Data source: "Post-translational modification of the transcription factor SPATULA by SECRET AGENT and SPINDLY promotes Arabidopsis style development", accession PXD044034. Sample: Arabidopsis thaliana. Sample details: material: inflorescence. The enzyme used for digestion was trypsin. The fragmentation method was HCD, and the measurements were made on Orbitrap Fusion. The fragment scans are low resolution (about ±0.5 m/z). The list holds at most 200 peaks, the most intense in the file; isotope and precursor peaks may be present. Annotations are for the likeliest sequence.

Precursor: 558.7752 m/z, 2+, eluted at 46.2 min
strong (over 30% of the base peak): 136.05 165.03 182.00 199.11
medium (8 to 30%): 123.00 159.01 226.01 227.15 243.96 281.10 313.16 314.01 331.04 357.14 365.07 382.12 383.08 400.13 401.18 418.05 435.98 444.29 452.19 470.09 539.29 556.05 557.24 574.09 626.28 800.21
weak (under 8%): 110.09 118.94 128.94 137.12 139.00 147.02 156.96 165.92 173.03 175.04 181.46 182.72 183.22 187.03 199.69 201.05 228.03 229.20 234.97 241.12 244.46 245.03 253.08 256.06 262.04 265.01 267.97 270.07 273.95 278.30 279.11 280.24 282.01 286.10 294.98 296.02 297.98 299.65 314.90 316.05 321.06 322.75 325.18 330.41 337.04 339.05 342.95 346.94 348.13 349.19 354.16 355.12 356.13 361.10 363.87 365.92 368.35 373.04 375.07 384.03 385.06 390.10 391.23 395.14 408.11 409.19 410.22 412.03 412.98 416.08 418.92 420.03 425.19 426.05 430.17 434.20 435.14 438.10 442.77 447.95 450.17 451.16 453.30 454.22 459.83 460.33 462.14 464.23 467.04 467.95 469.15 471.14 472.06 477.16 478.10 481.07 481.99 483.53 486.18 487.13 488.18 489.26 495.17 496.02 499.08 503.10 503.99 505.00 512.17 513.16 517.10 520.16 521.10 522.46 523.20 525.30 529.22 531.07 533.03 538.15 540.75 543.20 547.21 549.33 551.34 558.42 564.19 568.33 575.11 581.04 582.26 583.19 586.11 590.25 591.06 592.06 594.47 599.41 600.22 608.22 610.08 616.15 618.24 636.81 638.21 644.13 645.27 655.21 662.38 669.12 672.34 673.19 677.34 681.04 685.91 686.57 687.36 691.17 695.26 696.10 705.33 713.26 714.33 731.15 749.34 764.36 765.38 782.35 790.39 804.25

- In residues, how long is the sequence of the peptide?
  11 residues in total.

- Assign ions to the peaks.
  {"182.00": "y1 +Y", "281.10": "y2 +V", "227.15": "b2 +LI", "488.18": "b5 +SSS", "662.38": "b7 +SS", "165.03": "y1-NH3", "383.08": "b4-H2O", "470.09": "b5-H2O", "199.11": "a2", "136.05": "Y immonium", "384.03": "b4-H2O+i", "471.14": "b5-H2O+i", "489.26": "b5+i"}

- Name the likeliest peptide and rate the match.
  LISSSSSSSVY 99%